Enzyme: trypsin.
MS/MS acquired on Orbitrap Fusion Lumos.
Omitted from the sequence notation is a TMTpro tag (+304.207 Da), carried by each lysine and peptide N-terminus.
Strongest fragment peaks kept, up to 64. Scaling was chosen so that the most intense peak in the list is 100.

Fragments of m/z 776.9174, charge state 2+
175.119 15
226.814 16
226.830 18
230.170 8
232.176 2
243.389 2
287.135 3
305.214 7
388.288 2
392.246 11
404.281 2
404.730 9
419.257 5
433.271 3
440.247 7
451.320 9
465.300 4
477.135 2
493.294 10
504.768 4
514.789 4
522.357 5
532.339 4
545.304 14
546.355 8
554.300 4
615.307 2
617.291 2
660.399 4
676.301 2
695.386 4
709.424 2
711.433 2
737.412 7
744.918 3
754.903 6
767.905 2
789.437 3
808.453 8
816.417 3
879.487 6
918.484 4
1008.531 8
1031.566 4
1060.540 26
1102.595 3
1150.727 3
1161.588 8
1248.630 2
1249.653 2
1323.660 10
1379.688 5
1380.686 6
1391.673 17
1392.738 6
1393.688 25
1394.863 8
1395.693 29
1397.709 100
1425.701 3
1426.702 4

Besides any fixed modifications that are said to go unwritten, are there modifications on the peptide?
Yes. Modification entry: deamidation on Q7.

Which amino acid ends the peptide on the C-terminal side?
Residue: arginine (R).

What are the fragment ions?
y1	175.119
y5	545.304
y8	816.417
y10	1060.540
y11	1161.588
b1	392.246
b2	493.294
b4	737.412
b5	808.453
b6	879.487
b7	1008.531
y2-NH3	287.135
a2	465.300
a4	709.424
parent-H2O++	767.905
intact tag	305.214

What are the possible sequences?
STPFAAQ(+0.98)VAAER, 99%

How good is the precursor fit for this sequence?
Error -1.0 ppm vs. calculated m/z 776.9182.

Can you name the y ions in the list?
y1, y5, y8, y10 and y11.

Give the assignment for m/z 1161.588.
The annotation at m/z 1161.588 is y11, which stands for the last 11 residues (TPFAAQVAAER), charge 1+.

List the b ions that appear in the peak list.
b1, b2, b4, b5, b6 and b7.